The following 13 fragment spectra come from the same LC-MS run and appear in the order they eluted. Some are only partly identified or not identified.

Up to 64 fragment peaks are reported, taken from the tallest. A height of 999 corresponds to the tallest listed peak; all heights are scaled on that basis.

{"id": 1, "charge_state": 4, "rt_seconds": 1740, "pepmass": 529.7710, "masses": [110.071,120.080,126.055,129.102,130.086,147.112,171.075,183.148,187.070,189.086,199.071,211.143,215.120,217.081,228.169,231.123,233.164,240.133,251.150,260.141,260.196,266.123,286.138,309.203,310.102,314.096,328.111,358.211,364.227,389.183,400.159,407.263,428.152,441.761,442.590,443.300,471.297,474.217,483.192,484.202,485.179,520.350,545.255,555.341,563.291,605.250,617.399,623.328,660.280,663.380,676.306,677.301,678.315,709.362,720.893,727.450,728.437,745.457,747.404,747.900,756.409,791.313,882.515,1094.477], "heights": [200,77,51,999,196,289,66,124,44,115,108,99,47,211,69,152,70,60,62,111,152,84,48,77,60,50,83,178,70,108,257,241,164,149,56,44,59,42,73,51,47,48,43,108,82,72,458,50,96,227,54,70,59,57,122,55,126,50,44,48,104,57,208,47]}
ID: MKESEADSEVKHQPIFIK
Assignment confidence: 0.99
Intensity explained: 73% | Bonds covered: 13 of 17 | Precursor neutral mass: 2115.055 Da
Ion assignments:
| m/z | ion |
|---|---|
| 110.071 | immonium H |
| 120.080 | immonium F |
| 129.102 | y(1)-18 |
| 130.086 | y(1)-17 |
| 147.112 | y(1) |
| 183.148 | int(PI-28) |
| 187.070 | int(AD) |
| 189.086 | int(ES-28) |
| 199.071 | int(ES-18) |
| 211.143 | int(PI) |
| 217.081 | int(ES) |
| 228.169 | int(VK) |
| 260.141 | b(2) |
| 260.196 | y(2) |
| 266.123 | int(HQ) |
| 309.203 | y(5)^2 |
| 358.211 | int(PIF) |
| 389.183 | b(3) |
| 407.263 | y(3) |
| 441.761 | y(7)^2 |
| 442.590 | y(11)^3 |
| 471.297 | int(PIFI) |
| 474.217 | int(KESE) |
| 520.350 | y(4) |
| 555.341 | y(9)^2 |
| 617.399 | y(5) |
| 663.380 | y(11)^2 |
| 677.301 | b(12)-18^2 |
| 720.893 | y(12)^2 |
| 728.437 | y(6)-17 |
| 745.457 | y(6) |
| 747.404 | y(13)-18^2 |
| 747.900 | y(13)-17^2 |
| 756.409 | y(13)^2 |
| 791.313 | b(7) |
| 882.515 | y(7) |

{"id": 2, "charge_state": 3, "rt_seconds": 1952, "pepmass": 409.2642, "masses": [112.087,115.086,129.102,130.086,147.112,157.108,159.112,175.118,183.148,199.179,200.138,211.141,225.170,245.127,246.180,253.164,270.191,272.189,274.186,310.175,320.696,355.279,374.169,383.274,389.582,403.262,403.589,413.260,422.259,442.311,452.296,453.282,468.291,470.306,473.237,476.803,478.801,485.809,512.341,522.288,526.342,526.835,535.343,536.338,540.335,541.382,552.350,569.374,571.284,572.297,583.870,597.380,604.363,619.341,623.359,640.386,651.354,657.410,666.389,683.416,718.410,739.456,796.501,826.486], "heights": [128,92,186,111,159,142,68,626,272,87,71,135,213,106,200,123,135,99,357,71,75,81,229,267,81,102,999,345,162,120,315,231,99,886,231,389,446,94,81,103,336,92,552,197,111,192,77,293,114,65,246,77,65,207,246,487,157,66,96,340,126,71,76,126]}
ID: RLLSVNIRVR
Assignment confidence: 0.99
Intensity explained: 68% | Bonds covered: 9 of 9 | Precursor neutral mass: 1224.771 Da
Ion assignments:
| m/z | ion |
|---|---|
| 112.087 | immonium R-17 |
| 157.108 | y(1)-18 |
| 175.118 | y(1) |
| 253.164 | b(2)-17 |
| 270.191 | b(2) |
| 272.189 | y(4)^2 |
| 274.186 | y(2) |
| 320.696 | y(5)-17^2 |
| 355.279 | a(3) |
| 383.274 | b(3) |
| 403.262 | parent-18^3 |
| 403.589 | parent-17^3 |
| 413.260 | y(3)-17 |
| 422.259 | y(7)^2 |
| 442.311 | a(4) |
| 452.296 | b(4)-18 |
| 453.282 | b(4)-17 |
| 468.291 | b(8)-17^2 |
| 470.306 | b(4) |
| 476.803 | b(8)^2 |
| 478.801 | y(8)^2 |
| 526.342 | b(9)^2 |
| 526.835 | y(9)-17^2 |
| 535.343 | y(9)^2 |
| 541.382 | a(5) |
| 552.350 | b(5)-17 |
| 569.374 | b(5) |
| 640.386 | y(5)-17 |
| 657.410 | y(5) |
| 666.389 | b(6)-17 |
| 683.416 | b(6) |
| 739.456 | y(6)-17 |
| 796.501 | b(7) |
| 826.486 | y(7)-17 |

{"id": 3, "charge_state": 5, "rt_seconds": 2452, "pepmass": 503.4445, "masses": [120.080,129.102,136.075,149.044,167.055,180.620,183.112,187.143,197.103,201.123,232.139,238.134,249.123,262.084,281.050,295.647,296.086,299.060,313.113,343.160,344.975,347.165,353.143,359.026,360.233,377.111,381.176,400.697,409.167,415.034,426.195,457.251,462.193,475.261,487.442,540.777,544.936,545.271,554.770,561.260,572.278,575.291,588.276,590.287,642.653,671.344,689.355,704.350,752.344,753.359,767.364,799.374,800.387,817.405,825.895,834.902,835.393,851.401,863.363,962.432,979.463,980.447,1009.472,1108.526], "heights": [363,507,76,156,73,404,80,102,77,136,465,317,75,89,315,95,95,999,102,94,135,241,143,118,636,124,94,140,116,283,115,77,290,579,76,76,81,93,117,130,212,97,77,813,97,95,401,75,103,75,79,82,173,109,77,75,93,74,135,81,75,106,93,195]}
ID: M(ox)NDIVKEFEDRGFVQVDDGRK
Assignment confidence: 0.90
Intensity explained: 48% | Bonds covered: 8 of 20 | Precursor neutral mass: 2512.186 Da
Ion assignments:
| m/z | ion |
|---|---|
| 120.080 | immonium F |
| 129.102 | y(1)-18 |
| 180.620 | y(3)^2 |
| 238.134 | y(4)^2 |
| 262.084 | b(2) |
| 295.647 | y(5)^2 |
| 313.113 | b(3)-64 |
| 343.160 | int(NDI) |
| 360.233 | y(3) |
| 377.111 | b(3) |
| 400.697 | y(7)-17^2 |
| 426.195 | b(4)-64 |
| 457.251 | y(4)-18 |
| 475.261 | y(4) |
| 572.278 | y(5)-18 |
| 590.287 | y(5) |
| 671.344 | y(6)-18 |
| 689.355 | y(6) |
| 799.374 | b(13)^2 |
| 800.387 | y(7)-17 |
| 817.405 | y(7) |
| 825.895 | y(14)-17^2 |

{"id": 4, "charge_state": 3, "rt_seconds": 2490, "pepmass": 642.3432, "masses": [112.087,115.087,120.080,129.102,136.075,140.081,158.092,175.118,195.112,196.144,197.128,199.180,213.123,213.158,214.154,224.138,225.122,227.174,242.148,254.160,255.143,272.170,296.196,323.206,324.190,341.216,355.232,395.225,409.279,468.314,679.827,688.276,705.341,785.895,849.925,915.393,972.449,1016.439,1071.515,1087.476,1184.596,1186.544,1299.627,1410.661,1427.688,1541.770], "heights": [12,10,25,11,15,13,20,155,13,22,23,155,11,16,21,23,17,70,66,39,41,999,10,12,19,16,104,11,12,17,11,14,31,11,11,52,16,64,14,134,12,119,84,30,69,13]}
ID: ILQLVATGAVRDWDDPR
Assignment confidence: 0.90
Intensity explained: 71% | Bonds covered: 7 of 16 | Precursor neutral mass: 1924.008 Da
Ion assignments:
| m/z | ion |
|---|---|
| 112.087 | immonium R-17 |
| 158.092 | y(1)-17 |
| 175.118 | y(1) |
| 199.180 | a(2) |
| 213.158 | int(LV) |
| 214.154 | int(LQ-28) |
| 227.174 | b(2) |
| 242.148 | int(LQ) |
| 254.160 | y(2)-18 |
| 255.143 | y(2)-17 |
| 272.170 | y(2) |
| 341.216 | int(QLV) |
| 355.232 | b(3) |
| 468.314 | b(4) |
| 679.827 | y(12)^2 |
| 785.895 | y(14)^2 |
| 849.925 | y(15)^2 |
| 1186.544 | y(10) |

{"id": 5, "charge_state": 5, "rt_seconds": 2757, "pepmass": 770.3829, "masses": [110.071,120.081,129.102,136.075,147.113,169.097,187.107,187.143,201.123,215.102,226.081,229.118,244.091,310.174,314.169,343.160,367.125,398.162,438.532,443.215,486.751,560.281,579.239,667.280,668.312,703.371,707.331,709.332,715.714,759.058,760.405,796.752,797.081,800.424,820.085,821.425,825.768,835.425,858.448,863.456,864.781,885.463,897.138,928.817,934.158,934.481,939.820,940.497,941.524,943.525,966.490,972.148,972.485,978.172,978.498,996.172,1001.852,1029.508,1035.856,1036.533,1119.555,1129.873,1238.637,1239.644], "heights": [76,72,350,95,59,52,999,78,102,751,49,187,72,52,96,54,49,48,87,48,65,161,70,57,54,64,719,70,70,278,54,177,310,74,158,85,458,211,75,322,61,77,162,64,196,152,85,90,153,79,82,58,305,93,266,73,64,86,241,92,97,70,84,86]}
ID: DVVENGETADQTLSLMEQLRGEALKFHKPGENYK selected as M+1
Assignment confidence: 0.85
Intensity explained: 71% | Bonds covered: 17 of 33 | Precursor neutral mass: 3846.878 Da (M+1 peak)
Ion assignments:
| m/z | ion |
|---|---|
| 110.071 | immonium H |
| 120.081 | immonium F |
| 129.102 | y(1)-18 |
| 136.075 | immonium Y |
| 147.113 | y(1) |
| 187.107 | a(2) |
| 201.123 | int(LS) |
| 215.102 | b(2) |
| 226.081 | int(EN-18) |
| 229.118 | int(VE) |
| 244.091 | int(EN) |
| 310.174 | y(2) |
| 314.169 | b(3) |
| 343.160 | int(VEN) |
| 443.215 | b(4) |
| 486.751 | y(8)^2 |
| 560.281 | y(9)^2 |
| 707.331 | y(6) |
| 759.058 | y(19)^3 |
| 796.752 | y(20)^3 |
| 797.081 | y(20)^3 isotope |
| 800.424 | y(14)-18^2 |
| 825.768 | y(21)^3 |
| 835.425 | y(7) |
| 863.456 | y(22)^3 |
| 897.138 | y(23)^3 |
| 939.820 | y(24)^3 |
| 972.485 | y(8) |
| 978.172 | y(25)^3 |
| 978.498 | y(25)^3 isotope |
| 1001.852 | y(26)^3 |
| 1119.555 | y(9) |

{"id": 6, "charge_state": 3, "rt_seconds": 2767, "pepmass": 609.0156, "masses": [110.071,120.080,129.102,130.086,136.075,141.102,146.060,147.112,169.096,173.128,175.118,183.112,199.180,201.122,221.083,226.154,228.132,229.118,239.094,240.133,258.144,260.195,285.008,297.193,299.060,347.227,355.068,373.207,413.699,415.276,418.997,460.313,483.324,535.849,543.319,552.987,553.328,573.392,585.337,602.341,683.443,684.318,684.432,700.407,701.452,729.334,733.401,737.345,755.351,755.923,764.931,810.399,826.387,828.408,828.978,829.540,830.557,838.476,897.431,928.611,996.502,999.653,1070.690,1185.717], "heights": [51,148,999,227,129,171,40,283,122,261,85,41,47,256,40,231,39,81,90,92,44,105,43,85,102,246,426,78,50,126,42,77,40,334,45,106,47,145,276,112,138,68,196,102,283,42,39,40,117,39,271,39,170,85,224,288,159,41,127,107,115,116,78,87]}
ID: APKEDVDAAVKQLLSLK
Assignment confidence: 0.99
Intensity explained: 77% | Bonds covered: 15 of 16 | Precursor neutral mass: 1824.025 Da
Ion assignments:
| m/z | ion |
|---|---|
| 129.102 | y(1)-18 |
| 130.086 | y(1)-17 |
| 141.102 | a(2) |
| 147.112 | y(1) |
| 169.096 | b(2) |
| 173.128 | int(LS-28) |
| 183.112 | int(LS-18) |
| 201.122 | int(LS) |
| 226.154 | int(PK) |
| 240.133 | int(KE-18) |
| 258.144 | int(KE) |
| 260.195 | y(2) |
| 297.193 | b(3) |
| 347.227 | y(3) |
| 413.699 | b(8)^2 |
| 415.276 | y(7)^2 |
| 460.313 | y(4) |
| 483.324 | int(KQLL) |
| 535.849 | y(10)^2 |
| 552.987 | y(15)^3 |
| 573.392 | y(5) |
| 585.337 | y(16)^3 |
| 683.443 | y(6)-18 |
| 684.318 | int(PKEDVD) |
| 684.432 | y(6)-17 |
| 700.407 | y(13)^2 |
| 701.452 | y(6) |
| 737.345 | b(7)-18 |
| 755.351 | b(7) |
| 755.923 | y(14)-18^2 |
| 764.931 | y(14)^2 |
| 826.387 | b(8) |
| 828.978 | y(15)^2 |
| 829.540 | y(7) |
| 897.431 | b(9) |
| 928.611 | y(8) |
| 996.502 | b(10) |
| 999.653 | y(9) |
| 1070.690 | y(10) |
| 1185.717 | y(11) |

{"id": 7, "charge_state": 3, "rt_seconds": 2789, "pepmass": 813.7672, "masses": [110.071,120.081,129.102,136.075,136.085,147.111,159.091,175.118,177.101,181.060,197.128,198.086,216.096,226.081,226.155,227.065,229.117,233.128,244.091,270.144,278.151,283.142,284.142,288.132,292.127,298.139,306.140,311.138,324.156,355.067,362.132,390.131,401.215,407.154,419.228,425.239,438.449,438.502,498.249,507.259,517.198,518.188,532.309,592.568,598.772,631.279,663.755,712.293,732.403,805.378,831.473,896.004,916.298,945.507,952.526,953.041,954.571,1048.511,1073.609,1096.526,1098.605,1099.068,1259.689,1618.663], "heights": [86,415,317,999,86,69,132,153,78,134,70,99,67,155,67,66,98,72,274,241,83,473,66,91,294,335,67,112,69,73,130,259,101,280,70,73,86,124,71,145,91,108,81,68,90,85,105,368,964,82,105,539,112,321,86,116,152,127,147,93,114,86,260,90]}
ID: QDYQLGFTLIWKNVPKTQMK selected as M+1
Assignment confidence: 0.90
Intensity explained: 60% | Bonds covered: 12 of 19 | Precursor neutral mass: 2438.280 Da (M+1 peak)
Ion assignments:
| m/z | ion |
|---|---|
| 120.081 | immonium F |
| 129.102 | y(1)-18 |
| 136.075 | immonium Y |
| 147.111 | y(1) |
| 159.091 | immonium W |
| 197.128 | int(VP) |
| 216.096 | a(2) |
| 226.081 | b(2)-18 |
| 226.155 | int(PK) |
| 227.065 | b(2)-17 |
| 244.091 | b(2) |
| 278.151 | y(2) |
| 292.127 | int(YQ) |
| 390.131 | b(3)-17 |
| 407.154 | b(3) |
| 419.228 | int(LGFT) |
| 507.259 | y(4) |
| 517.198 | b(4)-18 |
| 518.188 | b(4)-17 |
| 631.279 | b(5)-17 |
| 732.403 | y(6) |
| 831.473 | y(7) |
| 896.004 | y(15)^2 |
| 945.507 | y(8) |
| 952.526 | y(16)^2 |
| 1048.511 | b(9)-18 |
| 1073.609 | y(9) |
| 1259.689 | y(10) |

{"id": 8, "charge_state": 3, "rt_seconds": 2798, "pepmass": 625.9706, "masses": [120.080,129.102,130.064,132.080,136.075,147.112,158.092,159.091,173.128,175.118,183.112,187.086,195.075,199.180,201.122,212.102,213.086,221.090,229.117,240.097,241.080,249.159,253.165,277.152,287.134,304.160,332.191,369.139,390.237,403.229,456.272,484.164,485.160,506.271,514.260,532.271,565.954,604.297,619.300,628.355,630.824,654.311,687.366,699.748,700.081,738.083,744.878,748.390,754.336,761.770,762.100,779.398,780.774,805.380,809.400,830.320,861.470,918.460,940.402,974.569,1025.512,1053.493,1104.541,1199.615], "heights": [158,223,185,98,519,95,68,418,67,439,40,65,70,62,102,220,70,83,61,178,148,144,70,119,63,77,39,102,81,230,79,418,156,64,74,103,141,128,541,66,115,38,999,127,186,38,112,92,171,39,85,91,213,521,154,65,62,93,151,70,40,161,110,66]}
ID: QEEDIRWLWSEVER selected as M+1
Assignment confidence: 0.90
Intensity explained: 58% | Bonds covered: 12 of 13 | Precursor neutral mass: 1874.890 Da (M+1 peak)
Ion assignments:
| m/z | ion |
|---|---|
| 158.092 | y(1)-17 |
| 159.091 | immonium W |
| 175.118 | y(1) |
| 201.122 | int(DI-28) |
| 229.117 | int(DI) |
| 240.097 | b(2)-18 |
| 241.080 | b(2)-17 |
| 287.134 | y(2)-17 |
| 304.160 | y(2) |
| 369.139 | b(3)-18 |
| 403.229 | y(3) |
| 456.272 | int(IRW) |
| 484.164 | b(4)-18 |
| 514.260 | y(4)-18 |
| 532.271 | y(4) |
| 619.300 | y(5) |
| 630.824 | y(9)^2 |
| 687.366 | y(10)^2 |
| 744.878 | y(11)^2 |
| 754.336 | b(6)-17 |
| 805.380 | y(6) |
| 809.400 | y(12)^2 |
| 918.460 | y(7) |
| 940.402 | b(7)-17 |
| 1053.493 | b(8)-17 |
| 1104.541 | y(8) |

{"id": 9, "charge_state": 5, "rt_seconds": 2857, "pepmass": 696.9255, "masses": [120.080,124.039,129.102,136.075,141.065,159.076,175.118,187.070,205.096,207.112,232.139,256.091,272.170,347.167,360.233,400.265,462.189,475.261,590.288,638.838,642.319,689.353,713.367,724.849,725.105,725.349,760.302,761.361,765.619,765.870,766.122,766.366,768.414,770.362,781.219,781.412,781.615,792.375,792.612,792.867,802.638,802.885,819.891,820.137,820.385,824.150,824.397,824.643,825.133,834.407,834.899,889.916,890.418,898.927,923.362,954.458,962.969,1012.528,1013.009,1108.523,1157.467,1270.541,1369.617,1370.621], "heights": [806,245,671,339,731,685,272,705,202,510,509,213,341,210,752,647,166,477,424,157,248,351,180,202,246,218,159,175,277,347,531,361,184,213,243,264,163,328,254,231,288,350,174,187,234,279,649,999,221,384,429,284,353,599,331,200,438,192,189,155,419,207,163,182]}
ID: GESFYQDRMN(deam)DIVKEFEDRGFVQVDDGRK
Assignment confidence: 0.50
Next best: GESFYQ(deam)DRMNDIVKEFEDRGFVQVDDGRK [0.25]; GESFYQDRMNDIVKEFEDRGFVQVDDGRK selected as M+1 [0.10]
Precursor neutral mass: 3479.591 Da
Ion assignments for the leading candidate:
| m/z | ion |
|---|---|
| 120.080 | immonium F |
| 129.102 | y(1)-18 |
| 136.075 | immonium Y |
| 159.076 | a(2) |
| 187.070 | b(2) |
| 256.091 | b(3)-18 |
| 360.233 | y(3) |
| 475.261 | y(4) |
| 590.288 | y(5) |
| 638.838 | y(11)^2 |
| 642.319 | y(16)^3 |
| 689.353 | y(6) |
| 834.407 | y(14)^2 |
| 889.916 | y(15)-18^2 |
| 890.418 | y(15)-17^2 |
| 898.927 | y(15)^2 |
| 954.458 | y(16)-17^2 |
| 962.969 | y(16)^2 |

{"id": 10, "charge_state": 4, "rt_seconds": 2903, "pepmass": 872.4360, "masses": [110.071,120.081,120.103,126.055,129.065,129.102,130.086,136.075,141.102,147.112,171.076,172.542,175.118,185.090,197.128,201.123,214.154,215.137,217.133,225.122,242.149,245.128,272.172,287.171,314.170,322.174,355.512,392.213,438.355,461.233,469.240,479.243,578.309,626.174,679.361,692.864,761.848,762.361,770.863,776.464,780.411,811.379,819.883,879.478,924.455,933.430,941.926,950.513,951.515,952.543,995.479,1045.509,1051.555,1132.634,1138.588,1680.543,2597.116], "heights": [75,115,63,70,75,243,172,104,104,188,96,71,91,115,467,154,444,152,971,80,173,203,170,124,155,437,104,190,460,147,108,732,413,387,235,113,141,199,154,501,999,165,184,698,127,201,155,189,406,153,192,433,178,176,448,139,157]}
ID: QIPFPSGTPLHAN(deam)SMVSENVIQSTAVTTVSSGTK
Assignment confidence: 0.40
Next best: QIPFPSGTPLHANSMVSEN(deam)VIQSTAVTTVSSGTK [0.35]; QIPFPSGTPLHANSMVSENVIQ(deam)STAVTTVSSGTK [0.10]
These differ only in where the modification sits.
Precursor neutral mass: 3485.715 Da
Ion assignments for the leading candidate:
| m/z | ion |
|---|---|
| 110.071 | immonium H |
| 120.081 | immonium F |
| 129.102 | y(1)-18 |
| 130.086 | y(1)-17 |
| 147.112 | y(1) |
| 185.090 | int(PS) |
| 201.123 | int(VT) |
| 214.154 | a(2) |
| 217.133 | int(PF-28) |
| 225.122 | b(2)-17 |
| 242.149 | b(2) |
| 245.128 | int(PF) |
| 287.171 | y(3)-18 |
| 322.174 | b(3)-17 |
| 392.213 | y(4) |
| 461.233 | y(5)-18 |
| 469.240 | b(4)-17 |
| 479.243 | y(5) |
| 578.309 | y(6) |
| 679.361 | y(7) |
| 780.411 | y(8) |
| 879.478 | y(9) |
| 950.513 | y(10) |
| 1045.509 | b(20)-18^2 |
| 1051.555 | y(11) |
| 1138.588 | y(12) |

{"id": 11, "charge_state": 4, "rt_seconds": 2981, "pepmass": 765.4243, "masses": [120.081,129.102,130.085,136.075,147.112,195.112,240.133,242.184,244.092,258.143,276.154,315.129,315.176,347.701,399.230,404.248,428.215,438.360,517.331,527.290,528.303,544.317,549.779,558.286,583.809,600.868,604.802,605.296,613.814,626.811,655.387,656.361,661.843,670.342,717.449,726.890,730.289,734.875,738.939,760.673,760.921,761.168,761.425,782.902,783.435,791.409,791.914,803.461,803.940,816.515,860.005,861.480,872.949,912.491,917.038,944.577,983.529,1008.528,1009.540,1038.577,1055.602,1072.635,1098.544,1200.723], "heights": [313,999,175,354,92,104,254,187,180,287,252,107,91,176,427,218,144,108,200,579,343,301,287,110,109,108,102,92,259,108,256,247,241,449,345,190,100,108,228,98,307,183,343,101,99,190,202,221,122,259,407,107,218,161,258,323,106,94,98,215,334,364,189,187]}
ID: RLEQKGAEADQIIEYLKQQVSLLKEK selected as M+1
Assignment confidence: 0.90
Intensity explained: 80% | Bonds covered: 21 of 25 | Precursor neutral mass: 3057.668 Da (M+1 peak)
Ion assignments:
| m/z | ion |
|---|---|
| 129.102 | y(1)-18 |
| 130.085 | y(1)-17 |
| 136.075 | immonium Y |
| 147.112 | y(1) |
| 242.184 | int(LK) |
| 244.092 | int(DQ) |
| 258.143 | y(2)-18 |
| 276.154 | y(2) |
| 315.129 | int(ADQ) |
| 347.701 | b(6)-18^2 |
| 399.230 | b(3) |
| 404.248 | y(3) |
| 428.215 | int(ADQI) |
| 517.331 | y(4) |
| 527.290 | b(4) |
| 528.303 | y(9)-17^2 |
| 549.779 | b(10)^2 |
| 600.868 | y(10)^2 |
| 604.802 | b(11)-18^2 |
| 605.296 | b(11)-17^2 |
| 613.814 | b(11)^2 |
| 655.387 | b(5) |
| 661.843 | b(12)-17^2 |
| 670.342 | b(12)^2 |
| 717.449 | y(6) |
| 726.890 | b(13)^2 |
| 738.939 | y(12)^2 |
| 760.673 | parent-18^4 |
| 760.921 | parent-17^4 |
| 761.168 | parent-17^4 isotope |
| 761.425 | parent-17^4 2nd isotope |
| 782.902 | b(14)-17^2 |
| 783.435 | b(7) |
| 791.409 | b(14)^2 |
| 791.914 | b(14)^2 isotope |
| 803.461 | y(13)^2 |
| 816.515 | y(7) |
| 860.005 | y(14)^2 |
| 872.949 | b(15)^2 |
| 912.491 | b(8) |
| 944.577 | y(8) |
| 983.529 | b(9) |
| 1055.602 | y(9)-17 |
| 1072.635 | y(9) |
| 1098.544 | b(10) |
| 1200.723 | y(10) |

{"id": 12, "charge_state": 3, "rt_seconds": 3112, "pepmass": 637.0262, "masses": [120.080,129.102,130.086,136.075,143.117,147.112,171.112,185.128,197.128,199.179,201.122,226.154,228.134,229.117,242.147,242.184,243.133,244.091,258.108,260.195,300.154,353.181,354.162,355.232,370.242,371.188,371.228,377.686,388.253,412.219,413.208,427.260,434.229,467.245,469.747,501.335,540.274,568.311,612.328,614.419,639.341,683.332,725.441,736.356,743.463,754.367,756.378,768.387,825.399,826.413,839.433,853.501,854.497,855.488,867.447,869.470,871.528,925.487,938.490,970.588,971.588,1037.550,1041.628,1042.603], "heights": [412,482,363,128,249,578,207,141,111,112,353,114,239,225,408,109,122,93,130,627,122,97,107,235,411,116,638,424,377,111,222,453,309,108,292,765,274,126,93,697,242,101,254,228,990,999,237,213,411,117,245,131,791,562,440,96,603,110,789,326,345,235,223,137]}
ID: APKDQVDIAVQELLQLK selected as M+1
Assignment confidence: 0.90
Intensity explained: 82% | Bonds covered: 13 of 16 | Precursor neutral mass: 1908.057 Da (M+1 peak)
Ion assignments:
| m/z | ion |
|---|---|
| 129.102 | y(1)-18 |
| 130.086 | y(1)-17 |
| 143.117 | int(AV-28) |
| 147.112 | y(1) |
| 171.112 | int(AV) |
| 185.128 | int(IA) |
| 201.122 | int(DI-28) |
| 226.154 | int(PK) |
| 228.134 | int(QV) |
| 229.117 | int(DI) |
| 242.147 | int(LQ) |
| 242.184 | y(2)-18 |
| 243.133 | int(EL) |
| 244.091 | int(DQ) |
| 258.108 | int(QE) |
| 260.195 | y(2) |
| 300.154 | int(DIA) |
| 353.181 | int(QEL-18) |
| 355.232 | int(LLQ) |
| 370.242 | y(3)-18 |
| 371.188 | int(QEL) |
| 371.228 | y(3)-17 |
| 377.686 | b(7)^2 |
| 388.253 | y(3) |
| 412.219 | b(4) |
| 427.260 | y(7)-18^2 |
| 434.229 | b(8)^2 |
| 469.747 | b(9)^2 |
| 501.335 | y(4) |
| 540.274 | b(5) |
| 614.419 | y(5) |
| 639.341 | b(6) |
| 683.332 | int(PKDQVD) |
| 725.441 | y(6)-18 |
| 736.356 | b(7)-18 |
| 743.463 | y(6) |
| 754.367 | b(7) |
| 853.501 | y(7)-18 |
| 854.497 | y(7)-17 |
| 867.447 | b(8) |
| 871.528 | y(7) |
| 938.490 | b(9) |
| 970.588 | y(8) |
| 971.588 | y(8) isotope |
| 1037.550 | b(10) |
| 1041.628 | y(9) |

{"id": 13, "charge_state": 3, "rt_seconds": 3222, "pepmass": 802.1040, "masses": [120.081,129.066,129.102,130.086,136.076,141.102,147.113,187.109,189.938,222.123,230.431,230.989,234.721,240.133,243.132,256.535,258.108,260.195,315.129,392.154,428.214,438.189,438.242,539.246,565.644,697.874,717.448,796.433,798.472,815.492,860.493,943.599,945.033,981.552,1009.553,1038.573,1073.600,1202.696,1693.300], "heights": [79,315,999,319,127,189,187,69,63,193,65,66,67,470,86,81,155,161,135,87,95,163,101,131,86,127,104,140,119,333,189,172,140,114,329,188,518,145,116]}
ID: GAEADQIIEYLKQQVSLLKEK selected as M+1
Assignment confidence: 0.35
Next best: GAEADQIIEYLKQ(deam)QVSLLKEK [0.15]; GAEADQIIEYLKQQ(deam)VSLLKEK [0.10]
Precursor neutral mass: 2403.290 Da (M+1 peak)
Ion assignments for the leading candidate:
| m/z | ion |
|---|---|
| 129.066 | b(2) |
| 129.102 | y(1)-18 |
| 130.086 | y(1)-17 |
| 136.076 | immonium Y |
| 147.113 | y(1) |
| 258.108 | b(3) |
| 315.129 | int(ADQ) |
| 428.214 | int(ADQI) |
| 717.448 | y(6) |
| 1073.600 | y(18)^2 |

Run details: organism=Homo sapiens. Peptides were generated by digestion with trypsin. The fragments were produced by HCD.